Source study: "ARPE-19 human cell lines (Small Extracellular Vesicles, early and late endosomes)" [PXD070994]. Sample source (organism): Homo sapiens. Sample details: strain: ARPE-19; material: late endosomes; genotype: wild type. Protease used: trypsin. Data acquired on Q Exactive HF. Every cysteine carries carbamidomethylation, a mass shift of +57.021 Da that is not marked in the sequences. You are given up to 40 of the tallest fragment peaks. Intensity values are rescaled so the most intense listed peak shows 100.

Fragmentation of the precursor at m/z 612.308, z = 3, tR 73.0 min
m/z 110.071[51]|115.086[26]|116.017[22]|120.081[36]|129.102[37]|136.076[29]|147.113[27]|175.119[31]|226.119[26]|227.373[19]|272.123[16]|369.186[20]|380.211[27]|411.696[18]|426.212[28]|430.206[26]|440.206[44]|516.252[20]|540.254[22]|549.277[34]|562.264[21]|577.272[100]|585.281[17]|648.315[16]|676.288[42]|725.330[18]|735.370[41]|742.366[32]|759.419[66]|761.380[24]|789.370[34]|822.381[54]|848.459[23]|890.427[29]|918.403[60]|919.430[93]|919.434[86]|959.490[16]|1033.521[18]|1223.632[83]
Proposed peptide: REGSFPQGQLSMLQEK [0.90]
Mods: none | From protein: Alpha-mannosidase 2 (MAN2A1, Q16706) | Organism: Homo sapiens | Order not fixed by the main ion series: R1-S4, P6-Q7, G8-Q9, S11-E15
Identified fragments: immonium F 120.081, y1-H2O+ 129.102, y1+ 147.113, b4+ 430.206, a5+ 549.277, b5+ 577.272, b11-H2O++ 585.281, y6+ 735.370, y7+ 848.459, y8-NH3+ 959.490, y9+ 1033.521